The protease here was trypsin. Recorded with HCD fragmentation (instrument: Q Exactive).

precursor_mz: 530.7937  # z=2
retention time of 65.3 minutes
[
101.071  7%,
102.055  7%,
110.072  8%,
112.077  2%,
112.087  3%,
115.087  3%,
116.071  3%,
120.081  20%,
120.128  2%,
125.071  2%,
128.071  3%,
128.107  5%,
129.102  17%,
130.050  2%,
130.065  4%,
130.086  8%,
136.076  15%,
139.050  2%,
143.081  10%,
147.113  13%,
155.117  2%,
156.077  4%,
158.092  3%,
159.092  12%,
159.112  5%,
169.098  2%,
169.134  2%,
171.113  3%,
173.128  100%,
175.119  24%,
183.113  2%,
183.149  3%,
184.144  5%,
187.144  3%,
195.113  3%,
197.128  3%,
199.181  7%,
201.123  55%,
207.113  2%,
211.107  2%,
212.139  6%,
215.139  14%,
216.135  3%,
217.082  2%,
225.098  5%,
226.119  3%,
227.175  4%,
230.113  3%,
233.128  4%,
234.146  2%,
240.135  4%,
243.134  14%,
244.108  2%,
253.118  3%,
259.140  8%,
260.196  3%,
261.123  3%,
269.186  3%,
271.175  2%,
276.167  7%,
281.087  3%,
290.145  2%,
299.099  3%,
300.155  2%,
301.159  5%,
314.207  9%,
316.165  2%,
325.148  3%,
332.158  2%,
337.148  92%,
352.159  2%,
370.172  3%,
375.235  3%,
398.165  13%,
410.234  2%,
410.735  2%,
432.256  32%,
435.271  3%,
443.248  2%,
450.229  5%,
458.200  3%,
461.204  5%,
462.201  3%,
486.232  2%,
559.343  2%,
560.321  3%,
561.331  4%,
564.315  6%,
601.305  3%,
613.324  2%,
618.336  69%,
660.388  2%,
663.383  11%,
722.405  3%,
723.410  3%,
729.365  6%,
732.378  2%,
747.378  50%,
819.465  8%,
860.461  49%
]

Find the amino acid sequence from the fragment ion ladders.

From precursor m/z 530.7937 and charge 2+, the neutral mass comes to 1059.573 Da.

Take water plus a proton (19.018) as the start and read the y series from the C-terminus:
y1 175.119: +156.101 = R
y2 276.167: +101.048 = T
y3 375.235: +99.068 = V
y4 432.256: +57.021 = G
y5 618.336: +186.080 = W
y6 747.378: +129.042 = E
y7 860.461: +113.083 = L/I
Difference between MH+ and the last y ion: 200.12 = a gap that could be L/I + S, or T + V

The b series goes from the N-terminus, and its starting value is a proton (1.007):
b2 201.123: +200.116 = a gap that could be L/I + S, or T + V
b3 314.207: +113.084 = L/I
b4 443.248: +129.041 = E

These steps get as far as [200.116]LEWGVTR, leaving the gaps open. I and L are not distinguished.

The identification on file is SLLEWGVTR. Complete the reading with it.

SL accounts for the 200.116 gap (calc. 200.116).
Whole peptide: calculated 1059.571 Da, measured 1059.573.

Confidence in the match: confident, 99%
Peaks accounted for:
  102.055 Imm-E
  112.087 Imm-R-NH3
  158.092 y1-NH3
  159.092 Imm-W
  173.128 a2
  175.119 y1
  183.113 b2-H2O
  199.181 int. LL-CO
  201.123 b2
  215.139 int. LE-CO
  227.175 int. LL
  243.134 int. LE
  244.108 int. WG
  259.140 y2-NH3
  276.167 y2
  301.159 y5-NH3^2
  314.207 b3
  375.235 y3
  432.256 y4
  443.248 b4
  486.232 int. LEWG
  601.305 y5-NH3
  618.336 y5
  729.365 y6-H2O
  747.378 y6
  860.461 y7